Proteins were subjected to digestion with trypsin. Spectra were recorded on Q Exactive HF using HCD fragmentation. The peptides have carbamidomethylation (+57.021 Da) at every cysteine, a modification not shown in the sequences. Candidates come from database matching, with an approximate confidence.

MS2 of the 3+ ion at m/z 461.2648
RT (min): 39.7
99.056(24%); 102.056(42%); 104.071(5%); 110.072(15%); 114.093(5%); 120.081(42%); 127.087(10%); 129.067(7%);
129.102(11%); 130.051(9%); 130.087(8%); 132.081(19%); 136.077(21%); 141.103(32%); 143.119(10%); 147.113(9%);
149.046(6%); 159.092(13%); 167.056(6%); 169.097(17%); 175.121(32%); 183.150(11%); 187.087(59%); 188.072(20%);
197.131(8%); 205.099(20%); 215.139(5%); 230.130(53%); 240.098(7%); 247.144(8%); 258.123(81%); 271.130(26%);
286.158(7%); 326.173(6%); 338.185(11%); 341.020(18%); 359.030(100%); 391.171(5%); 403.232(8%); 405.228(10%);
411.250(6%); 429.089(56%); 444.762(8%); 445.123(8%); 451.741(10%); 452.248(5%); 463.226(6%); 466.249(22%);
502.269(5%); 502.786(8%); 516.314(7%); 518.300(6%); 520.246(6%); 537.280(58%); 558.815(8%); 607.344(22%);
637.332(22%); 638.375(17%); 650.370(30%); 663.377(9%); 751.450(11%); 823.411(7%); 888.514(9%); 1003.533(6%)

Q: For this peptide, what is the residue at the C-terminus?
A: Residue: arginine (R).

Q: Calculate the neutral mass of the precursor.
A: M = (m/z − 1.00728) × 3 = 1380.773 Da.

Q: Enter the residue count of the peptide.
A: Residues: 12.

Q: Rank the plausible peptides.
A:
1. PAPLDHINLHVR: 99%

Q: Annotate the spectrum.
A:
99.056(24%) unassigned; 102.056(42%) unassigned; 104.071(5%) unassigned; 110.072(15%) imm(H); 114.093(5%) unassigned; 120.081(42%) unassigned; 127.087(10%) unassigned; 129.067(7%) unassigned;
129.102(11%) unassigned; 130.051(9%) unassigned; 130.087(8%) unassigned; 132.081(19%) unassigned; 136.077(21%) unassigned; 141.103(32%) a_2; 143.119(10%) unassigned; 147.113(9%) unassigned;
149.046(6%) unassigned; 159.092(13%) unassigned; 167.056(6%) unassigned; 169.097(17%) b_2; 175.121(32%) y_1; 183.150(11%) unassigned; 187.087(59%) unassigned; 188.072(20%) unassigned;
197.131(8%) unassigned; 205.099(20%) unassigned; 215.139(5%) unassigned; 230.130(53%) unassigned; 240.098(7%) unassigned; 247.144(8%) unassigned; 258.123(81%) unassigned; 271.130(26%) unassigned;
286.158(7%) unassigned; 326.173(6%) unassigned; 338.185(11%) unassigned; 341.020(18%) unassigned; 359.030(100%) unassigned; 391.171(5%) unassigned; 403.232(8%) unassigned; 405.228(10%) y_10+++;
411.250(6%) y_3; 429.089(56%) unassigned; 444.762(8%) y_7++; 445.123(8%) unassigned; 451.741(10%) unassigned; 452.248(5%) unassigned; 463.226(6%) unassigned; 466.249(22%) unassigned;
502.269(5%) y_8++; 502.786(8%) unassigned; 516.314(7%) unassigned; 518.300(6%) unassigned; 520.246(6%) unassigned; 537.280(58%) unassigned; 558.815(8%) y_9++; 607.344(22%) y_10++;
637.332(22%) unassigned; 638.375(17%) y_5; 650.370(30%) unassigned; 663.377(9%) unassigned; 751.450(11%) y_6; 823.411(7%) unassigned; 888.514(9%) y_7; 1003.533(6%) y_8